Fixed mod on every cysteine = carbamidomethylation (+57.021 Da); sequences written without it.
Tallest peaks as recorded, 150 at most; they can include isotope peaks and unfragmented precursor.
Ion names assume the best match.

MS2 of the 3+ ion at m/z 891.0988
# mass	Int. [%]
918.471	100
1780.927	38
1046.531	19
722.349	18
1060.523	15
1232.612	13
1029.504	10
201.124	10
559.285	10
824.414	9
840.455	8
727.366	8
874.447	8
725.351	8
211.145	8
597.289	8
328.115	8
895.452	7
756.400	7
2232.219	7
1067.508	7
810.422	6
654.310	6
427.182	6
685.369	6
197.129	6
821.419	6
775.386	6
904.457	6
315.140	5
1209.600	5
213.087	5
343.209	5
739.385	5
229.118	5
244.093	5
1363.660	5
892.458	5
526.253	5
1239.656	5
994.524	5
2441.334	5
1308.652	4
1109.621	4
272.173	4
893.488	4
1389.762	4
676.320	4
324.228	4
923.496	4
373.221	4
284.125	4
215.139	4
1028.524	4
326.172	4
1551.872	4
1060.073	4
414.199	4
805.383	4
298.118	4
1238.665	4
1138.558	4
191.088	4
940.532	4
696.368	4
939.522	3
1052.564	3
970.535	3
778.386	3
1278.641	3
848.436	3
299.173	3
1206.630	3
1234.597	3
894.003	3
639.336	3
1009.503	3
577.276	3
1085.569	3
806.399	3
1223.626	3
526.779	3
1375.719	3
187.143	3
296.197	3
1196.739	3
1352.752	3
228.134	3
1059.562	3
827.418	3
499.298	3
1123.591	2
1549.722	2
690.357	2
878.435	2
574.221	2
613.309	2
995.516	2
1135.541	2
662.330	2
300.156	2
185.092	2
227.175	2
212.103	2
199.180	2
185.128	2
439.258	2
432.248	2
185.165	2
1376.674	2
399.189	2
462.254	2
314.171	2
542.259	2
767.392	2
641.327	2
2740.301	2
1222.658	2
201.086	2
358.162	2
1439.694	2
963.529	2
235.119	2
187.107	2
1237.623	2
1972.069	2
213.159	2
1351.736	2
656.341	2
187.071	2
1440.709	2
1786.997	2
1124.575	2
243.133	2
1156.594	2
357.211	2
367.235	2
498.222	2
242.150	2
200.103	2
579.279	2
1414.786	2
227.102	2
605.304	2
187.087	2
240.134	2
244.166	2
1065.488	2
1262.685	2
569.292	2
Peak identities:
272.173 → y2
373.221 → y3
559.285 → y5
722.349 → y6
821.419 → y7
918.471 → y8
1046.531 → y9
1232.612 → y10
1363.660 → y11
1549.722 → y13
498.222 → b5
597.289 → b6
824.414 → b8
895.452 → b9
994.524 → b10
1237.623 → b12
1308.652 → b13
1439.694 → b14
542.259 → y5-NH3
1028.524 → y9-H2O
1029.504 → y9-NH3
579.279 → b6-H2O
806.399 → b8-H2O
878.435 → b9-NH3
569.292 → a6
284.125 → internal APD
299.173 → internal VQA
314.171 → internal DVV
328.115 → internal PDD
414.199 → internal AVQD
427.182 → internal PDDV
526.253 → internal PDDVV
654.310 → internal PDDVVQ
1440.709 → b14 isotope
Peptide candidates:
* VAPDDVVQAVQDAMWQPVYGETPR - confident, 99%
PTMs: none | Chemical formula: C118H179N31O38S | Species: Streptomyces rimosus | Precursor neutral mass: 2670.275 Da | Residues the ladder does not order: V1-D5, V7-Q8, G20-E21, P23-R24

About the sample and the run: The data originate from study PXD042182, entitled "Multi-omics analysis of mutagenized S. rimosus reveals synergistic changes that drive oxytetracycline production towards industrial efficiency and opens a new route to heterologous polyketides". Organism of origin: Streptomyces rimosus subsp. rimosus. Conditions of this sample: material: cells. The protease here was trypsin. Note that the instrument was Q Exactive HF. Note that fragments of known charge are reported as if singly charged.